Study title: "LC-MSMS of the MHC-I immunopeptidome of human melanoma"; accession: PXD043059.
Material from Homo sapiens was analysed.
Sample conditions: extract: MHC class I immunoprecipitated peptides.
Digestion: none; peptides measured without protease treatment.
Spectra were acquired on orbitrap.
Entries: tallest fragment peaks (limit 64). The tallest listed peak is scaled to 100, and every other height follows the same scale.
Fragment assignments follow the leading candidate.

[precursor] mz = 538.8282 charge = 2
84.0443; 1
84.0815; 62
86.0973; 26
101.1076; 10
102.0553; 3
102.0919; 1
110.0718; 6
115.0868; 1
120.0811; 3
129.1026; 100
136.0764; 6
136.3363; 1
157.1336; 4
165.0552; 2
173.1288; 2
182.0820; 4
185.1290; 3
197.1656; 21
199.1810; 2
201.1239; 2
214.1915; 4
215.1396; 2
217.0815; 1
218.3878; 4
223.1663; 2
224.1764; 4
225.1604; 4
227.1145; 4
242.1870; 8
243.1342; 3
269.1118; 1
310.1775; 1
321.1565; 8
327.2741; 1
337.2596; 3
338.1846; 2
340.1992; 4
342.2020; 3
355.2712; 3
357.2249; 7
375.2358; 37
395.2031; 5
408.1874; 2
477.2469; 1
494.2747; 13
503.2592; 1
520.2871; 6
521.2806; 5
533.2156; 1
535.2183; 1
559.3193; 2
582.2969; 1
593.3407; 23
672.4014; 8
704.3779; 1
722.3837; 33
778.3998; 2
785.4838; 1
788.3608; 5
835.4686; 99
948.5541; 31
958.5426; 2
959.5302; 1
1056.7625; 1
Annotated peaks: y1 +Y = 182.0820 | y2 +R = 338.1846 | y3 +G = 395.2031 | y4 +V = 494.2747 | y5 +V = 593.3407 | y6 +E = 722.3837 | y7 +L = 835.4686 | y8 +I = 948.5541 | b2 +KI = 242.1870 | b3 +L = 355.2712 | y2-NH3 = 321.1565 | y4-NH3 = 477.2469 | y6-H2O = 704.3779 | b2-H2O = 224.1764 | b2-NH3 = 225.1604 | b3-H2O = 337.2596 | a1 = 101.1076 | a2 = 214.1915 | a3 = 327.2741 | internal-LE-CO = 215.1396 | internal-LE = 243.1342 | internal-LEV = 342.2020 | imm. E-H2O = 84.0443 | imm. K-NH3 = 84.0815 | imm. L/I = 86.0973 | imm. E = 102.0553 | imm. Y = 136.0764
Call: KILEVVGRY
Confidence: 99%
Other contenders: n/a
Modified residues: none | Formula: C50H85N13O13 | Error: +2.7 ppm | Share of listed intensity explained: 59% | Backbone bonds with an ion: 8 of 8 | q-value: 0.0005 | Organism: Homo sapiens | Residues whose order the peaks leave open: none